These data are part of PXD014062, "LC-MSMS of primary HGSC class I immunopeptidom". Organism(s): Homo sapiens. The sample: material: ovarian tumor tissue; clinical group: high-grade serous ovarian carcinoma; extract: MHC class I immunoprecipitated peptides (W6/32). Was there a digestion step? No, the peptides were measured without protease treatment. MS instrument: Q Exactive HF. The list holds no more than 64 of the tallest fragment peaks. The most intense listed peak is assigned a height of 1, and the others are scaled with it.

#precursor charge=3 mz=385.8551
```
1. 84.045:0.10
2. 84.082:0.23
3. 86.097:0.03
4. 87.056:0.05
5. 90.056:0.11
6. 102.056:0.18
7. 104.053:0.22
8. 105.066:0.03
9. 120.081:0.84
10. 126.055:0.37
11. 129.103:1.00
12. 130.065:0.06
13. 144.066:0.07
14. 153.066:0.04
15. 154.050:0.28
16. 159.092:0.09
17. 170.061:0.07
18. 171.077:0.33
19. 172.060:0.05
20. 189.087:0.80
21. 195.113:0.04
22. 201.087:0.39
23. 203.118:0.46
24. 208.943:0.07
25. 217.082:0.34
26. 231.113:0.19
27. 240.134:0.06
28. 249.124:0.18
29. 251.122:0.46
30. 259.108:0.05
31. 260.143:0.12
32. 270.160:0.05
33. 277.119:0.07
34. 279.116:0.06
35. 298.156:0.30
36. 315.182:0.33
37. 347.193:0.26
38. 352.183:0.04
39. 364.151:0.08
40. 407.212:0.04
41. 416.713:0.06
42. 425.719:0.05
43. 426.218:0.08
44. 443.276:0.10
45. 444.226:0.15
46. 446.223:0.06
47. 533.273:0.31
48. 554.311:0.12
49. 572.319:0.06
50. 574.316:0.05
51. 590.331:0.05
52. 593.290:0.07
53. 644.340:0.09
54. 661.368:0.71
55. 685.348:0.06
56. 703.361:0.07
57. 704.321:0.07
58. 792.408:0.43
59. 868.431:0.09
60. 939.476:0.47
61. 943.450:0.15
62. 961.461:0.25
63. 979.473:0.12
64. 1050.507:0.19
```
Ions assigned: 90.06: y1+ +A; 347.19: y3+ +KE; 533.27: y4+ +W; 661.37: y5+ +K; 792.41: y6+ +M; 939.48: y7+ +F; 217.08: b2+ +SE; 364.15: b3+ +F; 201.09: y2-H2O+; 644.34: y5-NH3+; 1050.51: y8-H2O+; 189.09: a2+; 249.12: int EF-CO; 251.12: int FM-CO; 259.11: int EF-H2O; 260.14: int MK; 277.12: int EF; 279.12: int FM; 315.18: int KW; 407.21: int FMK; 426.22: int WKE-H2O; 443.28: int KWK; 444.23: int WKE; 446.22: int MKW; 572.32: int KWKE; 574.32: int MKWK; 593.29: int FMKW; 84.05: imm(E-H2O); 84.08: imm(K-NH3); 102.06: imm(E); 104.05: imm(M); 120.08: imm(F); 159.09: imm(W)
Leading candidate: SEFMKWKEA 99%
Molecular formula: C53H78N12O15S
Calculated mass: 1154.5430 Da
Mass error: +0.4 ppm
Explained intensity: 62%
Backbone bonds with an ion: 6 of 8
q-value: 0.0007
Protein: RNA polymerase-associated protein RTF1 homolog (RTF1, Q92541)
Protein positions: 450-458
Species: Homo sapiens
Order not shown by the fragments: S1-E2, K7-E8